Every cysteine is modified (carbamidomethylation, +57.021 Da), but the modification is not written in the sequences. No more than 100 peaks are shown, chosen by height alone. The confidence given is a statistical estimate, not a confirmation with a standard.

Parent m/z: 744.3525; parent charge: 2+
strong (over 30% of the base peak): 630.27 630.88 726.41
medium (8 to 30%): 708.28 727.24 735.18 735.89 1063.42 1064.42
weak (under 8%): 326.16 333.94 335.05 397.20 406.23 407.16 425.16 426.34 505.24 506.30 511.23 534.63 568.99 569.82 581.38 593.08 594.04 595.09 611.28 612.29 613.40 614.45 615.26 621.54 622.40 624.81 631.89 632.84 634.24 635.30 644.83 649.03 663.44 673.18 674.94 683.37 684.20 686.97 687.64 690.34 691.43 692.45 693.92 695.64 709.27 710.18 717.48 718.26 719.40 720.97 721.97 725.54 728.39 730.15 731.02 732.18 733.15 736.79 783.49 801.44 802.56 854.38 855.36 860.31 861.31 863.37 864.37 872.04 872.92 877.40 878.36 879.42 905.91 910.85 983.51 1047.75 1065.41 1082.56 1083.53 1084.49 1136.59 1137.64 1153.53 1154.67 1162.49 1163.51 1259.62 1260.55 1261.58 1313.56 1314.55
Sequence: DLPVWQDEVACR
Match confidence: confident, 98%
Explained intensity: 35%; Bonds covered: 8 of 11; Taxon: Chlamydomonas reinhardtii; Neutral mass: 1486.690 Da
Annotated peaks: {"326.16": "b3", "335.05": "y2", "406.23": "y3", "407.16": "y3 M+1", "425.16": "b4", "426.34": "b4 M+1", "505.24": "y4", "506.30": "y4 M+1", "611.28": "b5", "630.27": "y10++", "634.24": "y5", "635.30": "y5 M+1", "735.18": "p-H2O++", "860.31": "y7-NH3", "861.31": "y7-NH3 M+1", "877.40": "y7", "878.36": "y7 M+1", "1063.42": "y8", "1064.42": "y8 M+1", "1082.56": "b9", "1083.53": "b9 M+1", "1136.59": "b10-NH3", "1137.64": "b10-NH3 M+1", "1153.53": "b10", "1154.67": "b10 M+1", "1259.62": "y10", "1260.55": "y10 M+1"}

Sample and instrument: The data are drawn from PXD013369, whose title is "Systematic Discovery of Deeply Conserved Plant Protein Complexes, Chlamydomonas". Biological source: Chlamydomonas reinhardtii. Sample details: run type: fraction series; strain: UTEX 2337 (cell wall-less); material: whole cells; extract: nuclear extract (CelLytic PN kit); method: size exclusion fractionation (BioSep-SEC-s4000), Orbitrap Fusion; fraction: 14. Digestion was done with trypsin. Fragment tolerance: 0.5 m/z.